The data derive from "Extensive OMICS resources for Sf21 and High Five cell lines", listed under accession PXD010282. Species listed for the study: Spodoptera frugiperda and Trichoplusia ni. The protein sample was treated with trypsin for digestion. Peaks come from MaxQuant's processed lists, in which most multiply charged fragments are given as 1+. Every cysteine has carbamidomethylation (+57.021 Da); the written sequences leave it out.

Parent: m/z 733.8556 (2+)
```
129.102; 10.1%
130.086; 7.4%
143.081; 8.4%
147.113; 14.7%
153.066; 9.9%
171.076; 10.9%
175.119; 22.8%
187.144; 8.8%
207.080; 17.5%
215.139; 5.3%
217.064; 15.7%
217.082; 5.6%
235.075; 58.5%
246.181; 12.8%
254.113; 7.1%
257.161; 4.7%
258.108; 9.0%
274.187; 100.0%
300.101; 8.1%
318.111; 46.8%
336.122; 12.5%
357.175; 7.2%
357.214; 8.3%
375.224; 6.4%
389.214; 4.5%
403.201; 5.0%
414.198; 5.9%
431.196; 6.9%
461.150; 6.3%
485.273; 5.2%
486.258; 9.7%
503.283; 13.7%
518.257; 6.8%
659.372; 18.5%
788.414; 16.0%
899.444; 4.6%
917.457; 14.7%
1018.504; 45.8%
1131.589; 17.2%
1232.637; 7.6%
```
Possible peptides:
* M[Oxidation]STITEEGVQEVK, 99%
PTMs: oxidation on M1 | Elemental formula: C60H103N15O25S | Intensity explained: 69% | Measured neutral mass: 1465.697 Da | Residues whose order the peaks leave open: M1-S2, G8-V9
Peak assignments: [(147.113, "y1+ +K"), (246.181, "y2+ +V"), (375.224, "y3+ +E"), (503.283, "y4+ +Q"), (659.372, "y6+ +GV"), (788.414, "y7+ +E"), (917.457, "y8+ +E"), (1018.504, "y9+ +T"), (1131.589, "y10+ +I"), (1232.637, "y11+ +T"), (235.075, "b2+ +M[Oxidation]S"), (336.122, "b3+ +T"), (129.102, "y1-H2O+"), (130.086, "y1-NH3+"), (357.214, "y3-H2O+"), (485.273, "y4-H2O+"), (486.258, "y4-NH3+"), (899.444, "y8-H2O+"), (171.076, "b2-CH4SO+"), (217.064, "b2-H2O+"), (318.111, "b3-H2O+"), (431.196, "b4-H2O+"), (207.080, "a2+"), (187.144, "TI-CO internal"), (215.139, "TI internal"), (258.108, "QE internal"), (357.175, "VQE internal"), (414.198, "EGVQ internal")]